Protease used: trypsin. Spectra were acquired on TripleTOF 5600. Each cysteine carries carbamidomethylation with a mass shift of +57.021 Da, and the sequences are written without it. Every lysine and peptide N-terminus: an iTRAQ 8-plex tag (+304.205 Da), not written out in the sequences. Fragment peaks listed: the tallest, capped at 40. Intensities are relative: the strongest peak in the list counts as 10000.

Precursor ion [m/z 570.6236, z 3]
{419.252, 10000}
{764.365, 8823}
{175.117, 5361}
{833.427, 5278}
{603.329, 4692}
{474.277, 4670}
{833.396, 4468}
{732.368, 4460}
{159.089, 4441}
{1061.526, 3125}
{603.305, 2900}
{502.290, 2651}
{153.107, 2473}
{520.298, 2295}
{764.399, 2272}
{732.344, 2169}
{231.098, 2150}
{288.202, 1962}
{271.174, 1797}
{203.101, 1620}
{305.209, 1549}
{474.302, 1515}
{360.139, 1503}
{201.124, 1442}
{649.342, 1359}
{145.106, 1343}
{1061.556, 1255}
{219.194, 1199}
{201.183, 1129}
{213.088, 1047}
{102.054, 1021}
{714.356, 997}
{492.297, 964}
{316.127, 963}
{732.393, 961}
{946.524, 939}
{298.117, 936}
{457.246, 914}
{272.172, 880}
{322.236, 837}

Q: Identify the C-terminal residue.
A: Arginine (R)

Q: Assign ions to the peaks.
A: imm. E (102.054), imm. W (159.089), y1 (175.117), y2-NH3 (271.174), y2 (288.202), int EW-H2O (298.117), whole tag (305.209), int EW (316.127), int TEE (360.139), b1 (419.252), y3-NH3 (457.246), y3 (474.277), a2 (492.297), b2-H2O (502.290), b2 (520.298), y4 (603.329), b3 (649.342), y5-H2O (714.356), y5 (732.368), b4 (764.365), y6 (833.427), y8 (1061.526)

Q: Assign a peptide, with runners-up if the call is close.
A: NTEDLTEEWLR [very high, 99%]

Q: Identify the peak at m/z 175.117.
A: For m/z 175.117, the assignment is y1: the last residue (R), charge 1+.

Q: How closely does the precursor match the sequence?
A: Calculated m/z 570.6264 implies an error of -5.0 ppm.

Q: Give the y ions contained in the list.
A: y1, y2, y3, y4, y5, y6 and y8.

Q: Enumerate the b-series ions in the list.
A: b1, b2, b3 and b4.